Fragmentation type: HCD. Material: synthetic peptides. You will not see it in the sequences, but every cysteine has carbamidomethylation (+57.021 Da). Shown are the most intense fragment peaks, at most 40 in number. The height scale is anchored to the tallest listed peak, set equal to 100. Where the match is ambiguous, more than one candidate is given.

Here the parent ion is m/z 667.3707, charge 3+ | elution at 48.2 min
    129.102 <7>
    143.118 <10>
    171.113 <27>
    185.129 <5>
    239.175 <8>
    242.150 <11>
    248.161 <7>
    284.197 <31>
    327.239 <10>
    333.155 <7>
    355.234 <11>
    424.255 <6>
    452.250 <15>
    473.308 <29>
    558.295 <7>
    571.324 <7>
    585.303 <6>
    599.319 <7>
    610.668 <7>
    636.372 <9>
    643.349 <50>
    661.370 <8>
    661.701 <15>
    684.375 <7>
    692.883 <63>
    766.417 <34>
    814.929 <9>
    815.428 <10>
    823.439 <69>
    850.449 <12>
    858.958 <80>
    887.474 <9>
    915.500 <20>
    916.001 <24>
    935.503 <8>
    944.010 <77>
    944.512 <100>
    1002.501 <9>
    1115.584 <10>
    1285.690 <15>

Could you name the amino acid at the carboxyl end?
Lysine, symbol K.

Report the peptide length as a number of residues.
Number of residues: 18.

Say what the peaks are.
129.102: y(1)-H2O; 143.118: a(2); 171.113: b(2); 185.129: int LA; 242.150: int GLA; 248.161: y(2); 284.197: b(3); 327.239: a(4); 333.155: int ANF; 355.234: b(4); 452.250: b(5)-NH3; 473.308: y(4); 558.295: y(9)^2+; 599.319: b(6)-NH3; 610.668: y(16)^3+; 636.372: y(5); 643.349: y(11)^2+; 661.370: parent-H2O^3+; 661.701: parent-NH3^3+; 684.375: y(12)-NH3^2+; 692.883: y(12)^2+; 766.417: y(13)^2+; 814.929: y(14)-NH3^2+; 815.428: y(14)-NH3^2+ iso1; 823.439: y(14)^2+; 850.449: y(15)-NH3^2+; 858.958: y(15)^2+; 887.474: y(7); 915.500: y(16)^2+; 916.001: y(16)^2+ iso1; 935.503: y(17)-NH3^2+; 944.010: y(17)^2+; 944.512: y(17)^2+ iso1; 1002.501: y(8); 1115.584: y(9); 1285.690: y(11)

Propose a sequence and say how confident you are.
IGLANFVGIIDNHYPKTK 99%